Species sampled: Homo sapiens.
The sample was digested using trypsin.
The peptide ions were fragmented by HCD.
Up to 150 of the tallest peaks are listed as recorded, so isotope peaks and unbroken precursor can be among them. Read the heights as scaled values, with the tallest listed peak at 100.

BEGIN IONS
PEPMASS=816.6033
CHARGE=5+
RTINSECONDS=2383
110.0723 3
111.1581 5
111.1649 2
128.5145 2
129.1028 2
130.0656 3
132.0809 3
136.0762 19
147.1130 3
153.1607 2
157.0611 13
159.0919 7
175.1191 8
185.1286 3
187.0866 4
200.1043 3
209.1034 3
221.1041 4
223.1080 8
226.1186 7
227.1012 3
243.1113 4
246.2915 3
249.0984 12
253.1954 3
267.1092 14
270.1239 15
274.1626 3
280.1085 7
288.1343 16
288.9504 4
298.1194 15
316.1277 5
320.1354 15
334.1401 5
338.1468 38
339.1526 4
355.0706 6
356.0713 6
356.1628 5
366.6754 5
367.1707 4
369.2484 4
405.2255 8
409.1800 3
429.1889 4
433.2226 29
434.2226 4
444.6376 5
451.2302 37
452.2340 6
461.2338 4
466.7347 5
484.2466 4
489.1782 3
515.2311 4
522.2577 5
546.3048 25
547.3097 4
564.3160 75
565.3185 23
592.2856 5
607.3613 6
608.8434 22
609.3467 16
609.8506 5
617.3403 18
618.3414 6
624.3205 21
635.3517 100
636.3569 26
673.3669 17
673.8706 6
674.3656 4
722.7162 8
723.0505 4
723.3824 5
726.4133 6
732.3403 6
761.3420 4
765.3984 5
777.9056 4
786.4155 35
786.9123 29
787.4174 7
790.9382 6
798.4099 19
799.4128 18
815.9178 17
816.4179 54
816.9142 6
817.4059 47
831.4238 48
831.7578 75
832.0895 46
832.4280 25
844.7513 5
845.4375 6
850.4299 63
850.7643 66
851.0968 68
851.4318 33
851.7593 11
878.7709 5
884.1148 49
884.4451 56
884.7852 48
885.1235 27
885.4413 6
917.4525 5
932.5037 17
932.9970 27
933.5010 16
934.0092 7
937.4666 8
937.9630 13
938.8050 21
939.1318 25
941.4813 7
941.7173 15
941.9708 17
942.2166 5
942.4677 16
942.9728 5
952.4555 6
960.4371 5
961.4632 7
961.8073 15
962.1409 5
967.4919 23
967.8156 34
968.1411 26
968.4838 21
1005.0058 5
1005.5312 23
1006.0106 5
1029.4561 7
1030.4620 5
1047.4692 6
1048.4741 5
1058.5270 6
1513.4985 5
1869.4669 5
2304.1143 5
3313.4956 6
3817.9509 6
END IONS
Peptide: EWPQTHQASISYTGPTERPPNEPEETPVQRPSLYR at M+1
Certainty: probable
Could also be: none close
Mods: none
Elemental formula: C179H269N51O59
Calculated mass: 4076.9617 Da
Explained intensity: 47%
Bonds covered: 11 of 34
Species: Homo sapiens
Ions assigned: 175.1191 = y1 | 635.3517 = y5 | 608.8434 = y10++ | 673.3669 = y11++ | 786.4155 = y13++ | 1005.0058 = y17++ | 765.3984 = y19+++ | 831.4238 = y21+++ | 850.4299 = y22+++ | 884.1148 = y23+++ | 316.1277 = b2 | 617.3403 = y5-H2O | 777.9056 = y13-NH3++ | 298.1194 = b2-H2O | 761.3420 = b6-H2O | 960.4371 = b8-H2O | 1047.4692 = b9-H2O | 288.1343 = a2 | 367.1707 = internal QTH | 592.2856 = internal PQTHQ | 110.0723 = immonium H | 136.0762 = immonium Y | 159.0919 = immonium W | 609.3467 = y10++ iso1 | 609.8506 = y10++ iso2 | 618.3414 = y5-H2O iso1 | 636.3569 = y5 iso1 | 673.8706 = y11++ iso1 | 786.9123 = y13++ iso1 | 787.4174 = y13++ iso2 | 831.7578 = y21+++ iso1 | 832.0895 = y21+++ iso2 | 832.4280 = y21+++ iso3 | 850.7643 = y22+++ iso1 | 851.0968 = y22+++ iso2 | 851.4318 = y22+++ iso3 | 884.4451 = y23+++ iso1 | 884.7852 = y23+++ iso2 | 885.1235 = y23+++ iso3 | 1048.4741 = b9-H2O iso1